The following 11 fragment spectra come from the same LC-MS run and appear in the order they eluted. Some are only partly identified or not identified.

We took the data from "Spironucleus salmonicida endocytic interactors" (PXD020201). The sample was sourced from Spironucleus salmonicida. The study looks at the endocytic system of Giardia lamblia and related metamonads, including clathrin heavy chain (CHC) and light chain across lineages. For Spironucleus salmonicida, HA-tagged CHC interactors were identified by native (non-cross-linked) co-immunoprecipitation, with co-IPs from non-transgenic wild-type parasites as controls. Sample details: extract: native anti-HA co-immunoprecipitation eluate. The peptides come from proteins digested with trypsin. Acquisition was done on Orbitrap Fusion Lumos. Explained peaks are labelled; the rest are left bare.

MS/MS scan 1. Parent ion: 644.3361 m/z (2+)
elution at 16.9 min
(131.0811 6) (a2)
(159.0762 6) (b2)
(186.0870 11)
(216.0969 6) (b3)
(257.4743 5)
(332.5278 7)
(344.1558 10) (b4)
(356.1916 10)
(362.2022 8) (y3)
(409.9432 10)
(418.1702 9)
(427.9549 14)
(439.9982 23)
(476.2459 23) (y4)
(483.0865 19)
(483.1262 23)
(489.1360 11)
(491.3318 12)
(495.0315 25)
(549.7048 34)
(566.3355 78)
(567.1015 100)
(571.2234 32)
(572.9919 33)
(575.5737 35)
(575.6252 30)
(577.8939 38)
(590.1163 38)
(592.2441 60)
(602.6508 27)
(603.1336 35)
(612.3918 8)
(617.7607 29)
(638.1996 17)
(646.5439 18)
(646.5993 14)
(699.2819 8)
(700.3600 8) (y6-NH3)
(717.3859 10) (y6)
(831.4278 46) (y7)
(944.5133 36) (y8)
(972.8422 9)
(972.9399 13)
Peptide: SAGQLNQLNSQK
Posterior probability: 99%
Formula: C52H90N18O20 | Precursor mass error: -0.2 ppm

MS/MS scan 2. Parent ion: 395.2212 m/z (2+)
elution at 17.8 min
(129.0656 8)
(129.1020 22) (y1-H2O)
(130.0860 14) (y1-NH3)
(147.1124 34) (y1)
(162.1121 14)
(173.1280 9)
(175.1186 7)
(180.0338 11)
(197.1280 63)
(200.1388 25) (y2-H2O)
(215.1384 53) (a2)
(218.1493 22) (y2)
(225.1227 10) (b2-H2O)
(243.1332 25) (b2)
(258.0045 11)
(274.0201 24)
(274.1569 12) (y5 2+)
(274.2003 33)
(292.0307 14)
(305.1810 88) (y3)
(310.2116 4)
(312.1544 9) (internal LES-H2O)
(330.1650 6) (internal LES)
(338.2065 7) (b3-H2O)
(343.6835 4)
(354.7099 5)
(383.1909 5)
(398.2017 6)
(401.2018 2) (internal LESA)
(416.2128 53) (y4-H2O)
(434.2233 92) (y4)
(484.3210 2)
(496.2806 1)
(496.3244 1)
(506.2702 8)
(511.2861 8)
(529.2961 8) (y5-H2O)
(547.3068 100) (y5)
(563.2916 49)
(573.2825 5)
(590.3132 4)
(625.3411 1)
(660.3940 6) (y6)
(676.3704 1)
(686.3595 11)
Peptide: ELLESAK
Posterior probability: 50%
Runners-up: EILESAK, 50%

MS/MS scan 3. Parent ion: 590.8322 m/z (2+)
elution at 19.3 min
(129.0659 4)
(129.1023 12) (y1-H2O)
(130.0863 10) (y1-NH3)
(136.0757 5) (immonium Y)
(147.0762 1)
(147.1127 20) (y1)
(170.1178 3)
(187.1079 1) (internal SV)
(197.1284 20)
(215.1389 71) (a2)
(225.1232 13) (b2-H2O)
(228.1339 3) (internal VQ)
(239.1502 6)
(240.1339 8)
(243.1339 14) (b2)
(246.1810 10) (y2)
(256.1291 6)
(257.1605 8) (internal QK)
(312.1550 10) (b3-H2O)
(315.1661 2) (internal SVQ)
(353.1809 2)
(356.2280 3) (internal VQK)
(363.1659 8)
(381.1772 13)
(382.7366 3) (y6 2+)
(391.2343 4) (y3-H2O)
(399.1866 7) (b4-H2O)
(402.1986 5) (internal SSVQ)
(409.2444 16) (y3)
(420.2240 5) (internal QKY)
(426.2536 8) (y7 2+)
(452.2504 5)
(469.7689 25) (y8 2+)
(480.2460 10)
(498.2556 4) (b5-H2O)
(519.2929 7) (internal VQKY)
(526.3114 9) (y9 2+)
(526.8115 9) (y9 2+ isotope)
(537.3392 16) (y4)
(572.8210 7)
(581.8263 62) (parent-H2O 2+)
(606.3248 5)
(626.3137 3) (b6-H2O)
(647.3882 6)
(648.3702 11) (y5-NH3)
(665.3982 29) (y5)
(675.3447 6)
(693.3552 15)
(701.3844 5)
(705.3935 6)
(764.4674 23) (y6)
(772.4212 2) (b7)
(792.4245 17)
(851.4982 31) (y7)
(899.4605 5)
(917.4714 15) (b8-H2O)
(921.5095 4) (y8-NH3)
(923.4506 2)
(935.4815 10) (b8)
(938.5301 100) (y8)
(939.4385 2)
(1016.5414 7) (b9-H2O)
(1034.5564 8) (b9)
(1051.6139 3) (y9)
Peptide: ELSSVQKYVK
Posterior probability: 99%
Formula: C53H89N13O17 | Precursor mass error: -0.1 ppm

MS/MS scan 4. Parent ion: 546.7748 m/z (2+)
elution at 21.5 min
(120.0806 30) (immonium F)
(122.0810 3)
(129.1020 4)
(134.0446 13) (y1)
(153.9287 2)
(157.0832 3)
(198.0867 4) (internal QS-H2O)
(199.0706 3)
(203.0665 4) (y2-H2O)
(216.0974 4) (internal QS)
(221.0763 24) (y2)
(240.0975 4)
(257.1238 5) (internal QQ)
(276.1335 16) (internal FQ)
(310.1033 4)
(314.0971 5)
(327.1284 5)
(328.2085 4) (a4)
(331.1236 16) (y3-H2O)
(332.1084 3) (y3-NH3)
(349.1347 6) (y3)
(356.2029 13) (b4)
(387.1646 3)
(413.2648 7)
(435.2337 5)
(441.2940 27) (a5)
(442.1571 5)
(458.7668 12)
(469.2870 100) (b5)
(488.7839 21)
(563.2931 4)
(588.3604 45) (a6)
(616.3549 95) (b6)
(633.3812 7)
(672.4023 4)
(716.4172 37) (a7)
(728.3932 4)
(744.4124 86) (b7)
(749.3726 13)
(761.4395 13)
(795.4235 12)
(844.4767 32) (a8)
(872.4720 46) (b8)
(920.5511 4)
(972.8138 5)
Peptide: RGAALFQQSD
Posterior probability: 99%
Formula: C46H73N15O16 | Precursor mass error: -0.8 ppm

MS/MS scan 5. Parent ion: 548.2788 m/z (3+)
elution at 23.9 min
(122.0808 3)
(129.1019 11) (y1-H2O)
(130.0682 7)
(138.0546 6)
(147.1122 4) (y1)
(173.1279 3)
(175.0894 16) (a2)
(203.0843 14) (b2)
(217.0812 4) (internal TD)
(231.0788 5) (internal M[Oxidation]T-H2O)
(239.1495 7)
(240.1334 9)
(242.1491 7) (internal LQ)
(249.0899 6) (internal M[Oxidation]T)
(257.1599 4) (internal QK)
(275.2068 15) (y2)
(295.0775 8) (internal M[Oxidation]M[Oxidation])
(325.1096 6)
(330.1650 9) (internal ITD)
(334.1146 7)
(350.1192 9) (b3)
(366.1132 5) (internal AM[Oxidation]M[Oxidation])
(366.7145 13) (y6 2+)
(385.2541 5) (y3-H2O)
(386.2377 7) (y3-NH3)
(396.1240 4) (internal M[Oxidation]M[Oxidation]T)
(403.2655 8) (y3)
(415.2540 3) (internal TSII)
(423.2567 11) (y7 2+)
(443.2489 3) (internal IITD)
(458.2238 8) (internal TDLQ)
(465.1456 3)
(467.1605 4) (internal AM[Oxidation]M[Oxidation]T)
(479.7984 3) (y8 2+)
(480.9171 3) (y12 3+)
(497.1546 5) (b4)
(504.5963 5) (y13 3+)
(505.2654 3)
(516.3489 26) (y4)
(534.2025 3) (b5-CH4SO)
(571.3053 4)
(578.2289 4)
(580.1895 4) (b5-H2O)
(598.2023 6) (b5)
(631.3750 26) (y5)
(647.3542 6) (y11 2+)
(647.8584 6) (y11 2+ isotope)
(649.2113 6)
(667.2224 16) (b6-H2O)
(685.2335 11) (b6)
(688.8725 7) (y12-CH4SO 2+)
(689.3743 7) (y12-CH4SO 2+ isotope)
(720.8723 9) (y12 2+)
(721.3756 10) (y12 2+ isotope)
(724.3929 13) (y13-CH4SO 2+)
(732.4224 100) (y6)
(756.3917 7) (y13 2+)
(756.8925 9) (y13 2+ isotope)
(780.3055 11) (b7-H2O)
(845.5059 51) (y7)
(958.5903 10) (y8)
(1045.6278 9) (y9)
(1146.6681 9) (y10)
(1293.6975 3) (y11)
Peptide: MAM[Oxidation]M[Oxidation]TSIITDLQKK
Posterior probability: 99%
Formula: C68H123N17O23S3 | Precursor mass error: +0.4 ppm

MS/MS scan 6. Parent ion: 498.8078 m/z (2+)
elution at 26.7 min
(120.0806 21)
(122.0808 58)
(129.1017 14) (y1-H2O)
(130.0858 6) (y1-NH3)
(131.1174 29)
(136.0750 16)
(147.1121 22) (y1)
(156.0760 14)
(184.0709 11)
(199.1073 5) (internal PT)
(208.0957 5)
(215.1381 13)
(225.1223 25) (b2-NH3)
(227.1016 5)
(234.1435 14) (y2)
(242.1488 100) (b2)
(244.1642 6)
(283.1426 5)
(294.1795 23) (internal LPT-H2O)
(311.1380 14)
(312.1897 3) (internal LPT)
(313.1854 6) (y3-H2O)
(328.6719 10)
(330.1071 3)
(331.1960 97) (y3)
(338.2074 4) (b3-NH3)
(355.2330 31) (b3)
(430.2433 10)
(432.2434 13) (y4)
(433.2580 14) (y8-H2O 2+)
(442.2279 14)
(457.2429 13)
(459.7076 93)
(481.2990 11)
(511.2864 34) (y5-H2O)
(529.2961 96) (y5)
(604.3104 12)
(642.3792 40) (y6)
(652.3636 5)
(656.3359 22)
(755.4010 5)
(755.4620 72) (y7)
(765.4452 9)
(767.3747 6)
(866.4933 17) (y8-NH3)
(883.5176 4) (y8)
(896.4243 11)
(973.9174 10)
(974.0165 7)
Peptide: LQLLPTPSK
Posterior probability: 99%
Formula: C46H81N11O13 | Precursor mass error: -0.5 ppm

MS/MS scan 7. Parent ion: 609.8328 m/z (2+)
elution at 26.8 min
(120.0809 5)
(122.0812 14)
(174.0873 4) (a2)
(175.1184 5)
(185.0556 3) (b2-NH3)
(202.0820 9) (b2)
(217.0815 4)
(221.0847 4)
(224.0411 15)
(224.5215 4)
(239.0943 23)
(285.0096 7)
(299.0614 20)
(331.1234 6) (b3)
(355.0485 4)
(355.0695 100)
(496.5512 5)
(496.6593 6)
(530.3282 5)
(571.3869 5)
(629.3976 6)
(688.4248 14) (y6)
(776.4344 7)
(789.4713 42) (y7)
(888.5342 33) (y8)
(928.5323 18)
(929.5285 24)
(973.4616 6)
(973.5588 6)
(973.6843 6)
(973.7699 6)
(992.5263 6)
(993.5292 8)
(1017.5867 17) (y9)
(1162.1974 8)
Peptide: NSEVTDLSLIK
Posterior probability: 90%
Formula: C52H91N13O20 | Precursor mass error: +0.6 ppm

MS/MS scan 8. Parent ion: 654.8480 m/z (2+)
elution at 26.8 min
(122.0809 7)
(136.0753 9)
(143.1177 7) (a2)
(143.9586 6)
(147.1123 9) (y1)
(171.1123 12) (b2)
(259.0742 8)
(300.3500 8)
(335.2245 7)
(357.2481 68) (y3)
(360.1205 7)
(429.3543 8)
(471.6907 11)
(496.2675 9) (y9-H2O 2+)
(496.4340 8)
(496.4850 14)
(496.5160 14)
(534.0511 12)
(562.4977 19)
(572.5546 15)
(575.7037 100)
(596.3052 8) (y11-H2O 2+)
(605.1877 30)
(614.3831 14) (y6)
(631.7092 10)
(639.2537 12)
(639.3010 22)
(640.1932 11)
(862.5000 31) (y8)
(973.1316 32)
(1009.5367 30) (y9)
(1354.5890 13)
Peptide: VAEM[Oxidation]TFSGIPLK
Posterior probability: 99%
Formula: C59H97N13O18S | Precursor mass error: +1.5 ppm

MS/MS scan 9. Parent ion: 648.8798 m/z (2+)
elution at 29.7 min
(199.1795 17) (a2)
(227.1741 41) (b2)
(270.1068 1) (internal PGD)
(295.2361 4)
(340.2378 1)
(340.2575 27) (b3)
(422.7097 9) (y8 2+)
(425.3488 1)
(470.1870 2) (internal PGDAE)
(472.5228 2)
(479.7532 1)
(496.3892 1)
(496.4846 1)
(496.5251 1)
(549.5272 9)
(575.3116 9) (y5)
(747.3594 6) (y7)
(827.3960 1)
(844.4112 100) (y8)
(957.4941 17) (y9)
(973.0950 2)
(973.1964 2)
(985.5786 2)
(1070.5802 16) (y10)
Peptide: ILIIPGDAELSR
Posterior probability: 90%
Formula: C58H101N15O18 | Precursor mass error: +0.1 ppm

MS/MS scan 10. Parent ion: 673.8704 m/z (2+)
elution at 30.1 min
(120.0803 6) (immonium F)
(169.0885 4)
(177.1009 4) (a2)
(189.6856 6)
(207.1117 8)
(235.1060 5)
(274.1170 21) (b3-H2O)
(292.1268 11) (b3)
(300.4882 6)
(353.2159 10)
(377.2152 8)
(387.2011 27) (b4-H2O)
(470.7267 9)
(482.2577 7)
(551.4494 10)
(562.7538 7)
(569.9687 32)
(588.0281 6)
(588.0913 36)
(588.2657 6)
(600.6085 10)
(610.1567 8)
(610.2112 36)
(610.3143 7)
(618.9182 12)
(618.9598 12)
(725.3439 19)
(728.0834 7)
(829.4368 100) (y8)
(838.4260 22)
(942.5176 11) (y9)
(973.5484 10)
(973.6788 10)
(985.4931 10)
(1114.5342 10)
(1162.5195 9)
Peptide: GFSLLPDAAQTVK
Posterior probability: 90%
Formula: C61H99N15O19 | Precursor mass error: +1.5 ppm
Probable co-eluting peptide: SFEFIDQSFTK [z=2] - 235.1060 [b2]; 482.2577 [y4]; 725.3439 [y6]; 838.4260 [y7]; 985.4931 [y8]; 1114.5342 [y9]

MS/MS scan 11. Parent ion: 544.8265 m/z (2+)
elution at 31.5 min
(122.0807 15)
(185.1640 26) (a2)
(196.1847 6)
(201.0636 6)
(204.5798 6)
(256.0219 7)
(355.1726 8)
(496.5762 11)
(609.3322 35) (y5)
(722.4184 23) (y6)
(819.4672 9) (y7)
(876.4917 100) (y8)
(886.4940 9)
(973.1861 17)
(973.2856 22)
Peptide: LVGPLSALYR
Posterior probability: 90%
Formula: C51H85N13O13 | Precursor mass error: -0.5 ppm